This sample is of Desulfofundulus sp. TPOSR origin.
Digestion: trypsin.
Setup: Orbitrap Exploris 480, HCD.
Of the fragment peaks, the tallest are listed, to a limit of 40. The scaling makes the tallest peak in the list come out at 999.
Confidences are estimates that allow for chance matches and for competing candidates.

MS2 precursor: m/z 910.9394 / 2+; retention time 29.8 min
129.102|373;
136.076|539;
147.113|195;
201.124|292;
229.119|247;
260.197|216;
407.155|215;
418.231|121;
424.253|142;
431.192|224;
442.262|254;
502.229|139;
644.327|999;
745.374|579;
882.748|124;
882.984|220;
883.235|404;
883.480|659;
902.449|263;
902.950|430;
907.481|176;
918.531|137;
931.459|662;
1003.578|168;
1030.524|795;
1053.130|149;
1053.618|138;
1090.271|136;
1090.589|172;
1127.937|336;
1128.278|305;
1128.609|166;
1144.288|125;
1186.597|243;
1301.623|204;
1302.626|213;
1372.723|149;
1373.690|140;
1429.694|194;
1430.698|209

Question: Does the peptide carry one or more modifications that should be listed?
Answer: The answer is no.

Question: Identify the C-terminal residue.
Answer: The residue is lysine (K).

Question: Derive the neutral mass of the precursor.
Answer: The expression (m/z − 1.00728) × 2 evaluates to 1819.864 Da.

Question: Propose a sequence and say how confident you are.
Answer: EVYGADGVVWTPEAEAK
Chance of being right: 99%

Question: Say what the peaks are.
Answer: y6 = 644.327 | y9 = 1030.524 | y8 = 931.459 | y7 = 745.374 | imm. Y = 136.076 | y1-18 = 129.102 | a2 = 201.124 | b2 = 229.119 | b4-18 = 431.192 | int. YGAD = 407.155 | y14 M+1 = 1430.698 | y1 = 147.113 | y14 = 1429.694 | b5-18 = 502.229 | y4 = 418.231

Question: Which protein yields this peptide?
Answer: Formate--tetrahydrofolate ligase (fhs, A0A1M6DXT7, Desulfofundulus thermosubterraneus), residues 482 to 498.

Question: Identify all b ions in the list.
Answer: b2.

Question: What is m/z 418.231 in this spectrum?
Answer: m/z 418.231 is due to y4, that is, the last 4 residues (AEAK), charge 1+.